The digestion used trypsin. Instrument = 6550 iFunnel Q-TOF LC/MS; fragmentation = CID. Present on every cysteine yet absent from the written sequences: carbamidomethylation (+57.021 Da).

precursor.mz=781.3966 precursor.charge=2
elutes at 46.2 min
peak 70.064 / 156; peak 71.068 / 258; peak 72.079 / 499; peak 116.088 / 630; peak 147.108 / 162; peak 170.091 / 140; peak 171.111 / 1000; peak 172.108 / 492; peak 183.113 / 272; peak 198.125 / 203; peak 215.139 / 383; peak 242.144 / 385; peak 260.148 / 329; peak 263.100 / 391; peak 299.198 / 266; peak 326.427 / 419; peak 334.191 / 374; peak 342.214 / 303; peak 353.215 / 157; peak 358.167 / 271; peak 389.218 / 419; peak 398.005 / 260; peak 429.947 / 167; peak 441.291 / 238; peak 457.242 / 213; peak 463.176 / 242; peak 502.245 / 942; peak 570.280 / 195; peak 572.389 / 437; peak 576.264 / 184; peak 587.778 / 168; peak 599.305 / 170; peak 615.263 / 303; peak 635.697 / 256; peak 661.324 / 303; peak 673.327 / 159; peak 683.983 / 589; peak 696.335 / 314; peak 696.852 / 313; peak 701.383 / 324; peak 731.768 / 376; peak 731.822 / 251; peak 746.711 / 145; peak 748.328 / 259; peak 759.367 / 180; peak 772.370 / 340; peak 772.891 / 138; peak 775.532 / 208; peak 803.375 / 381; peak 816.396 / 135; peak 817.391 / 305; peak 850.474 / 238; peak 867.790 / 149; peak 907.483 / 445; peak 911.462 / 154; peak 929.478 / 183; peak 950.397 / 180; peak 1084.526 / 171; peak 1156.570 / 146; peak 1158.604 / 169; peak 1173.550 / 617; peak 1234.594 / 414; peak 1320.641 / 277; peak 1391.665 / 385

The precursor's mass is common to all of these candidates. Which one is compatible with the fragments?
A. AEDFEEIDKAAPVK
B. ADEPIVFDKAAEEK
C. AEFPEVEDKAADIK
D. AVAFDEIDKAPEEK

AVAFDEIDKAPEEK, choice D. The matched b and y ions number 1 for A, 0 for B, 1 for C and 10 for D.

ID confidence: 99%
Peak annotations:
y4+ 502.245
y6+ 701.383
y7+ 816.396
y8+ 929.478
y10+ 1173.550
y11+ 1320.641
y12+ 1391.665
y12++ 696.335
b2+ 171.111
b3+ 242.144
b4+ 389.218
y8-H2O+ 911.462
b6-H2O+ 615.263
b11-H2O++ 570.280
parent-H2O++ 772.370
parent-NH3++ 772.891
internal AFDE 463.176
imm(P) 70.064
imm(V) 72.079